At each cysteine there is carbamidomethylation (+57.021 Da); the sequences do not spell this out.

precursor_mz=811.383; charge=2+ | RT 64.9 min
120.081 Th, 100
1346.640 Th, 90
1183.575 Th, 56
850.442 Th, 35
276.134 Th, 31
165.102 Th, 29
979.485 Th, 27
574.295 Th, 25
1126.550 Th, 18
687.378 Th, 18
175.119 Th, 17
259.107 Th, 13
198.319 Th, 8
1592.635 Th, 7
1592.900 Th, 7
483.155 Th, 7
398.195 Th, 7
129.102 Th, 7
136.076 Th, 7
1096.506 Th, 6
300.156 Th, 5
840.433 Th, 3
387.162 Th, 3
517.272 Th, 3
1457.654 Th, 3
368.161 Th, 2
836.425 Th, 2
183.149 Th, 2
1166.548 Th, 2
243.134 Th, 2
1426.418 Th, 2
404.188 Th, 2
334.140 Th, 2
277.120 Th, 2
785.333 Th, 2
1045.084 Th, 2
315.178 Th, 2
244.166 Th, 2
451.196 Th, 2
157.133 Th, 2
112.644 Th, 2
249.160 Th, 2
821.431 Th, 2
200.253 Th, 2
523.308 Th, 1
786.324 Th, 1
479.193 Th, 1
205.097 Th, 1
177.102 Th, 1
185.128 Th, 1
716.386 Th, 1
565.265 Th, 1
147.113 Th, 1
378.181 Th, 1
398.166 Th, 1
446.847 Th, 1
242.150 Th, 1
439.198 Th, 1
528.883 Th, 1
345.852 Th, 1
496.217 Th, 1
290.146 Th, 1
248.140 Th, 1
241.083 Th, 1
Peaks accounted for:
m/z 175.12: y1 +R
m/z 290.15: y2 +D
m/z 404.19: y3 +N
m/z 517.27: y4 +L
m/z 574.30: y5 +G
m/z 687.38: y6 +L
m/z 850.44: y7 +Y
m/z 979.49: y8 +E
m/z 1126.55: y9 +F
m/z 1183.58: y10 +G
m/z 1346.64: y11 +Y
m/z 276.13: b2 +FQ
m/z 439.20: b3 +Y
m/z 496.22: b4 +G
m/z 387.16: y3-NH3
m/z 1166.55: y10-NH3
m/z 259.11: b2-NH3
m/z 479.19: b4-NH3
m/z 248.14: a2
m/z 177.10: internal-GF-CO
m/z 205.10: internal-GF
m/z 277.12: internal-FE
m/z 334.14: internal-GFE
m/z 368.16: internal-YGF
m/z 120.08: imm F
m/z 136.08: imm Y
Putative IDs:
#1 FQYGFEYLGLNDR - almost certain
Modifications: none | Elemental formula: C76H104N18O22 | Matched intensity: 78% | Cleavages seen: 11 of 12 | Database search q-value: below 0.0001 | Neutral mass: 1620.751 Da

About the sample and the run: Sample species: Schistosoma mansoni. Sample details: material: esophageal fragment; time: adult, 45 days after mouse infection. Digest: trypsin.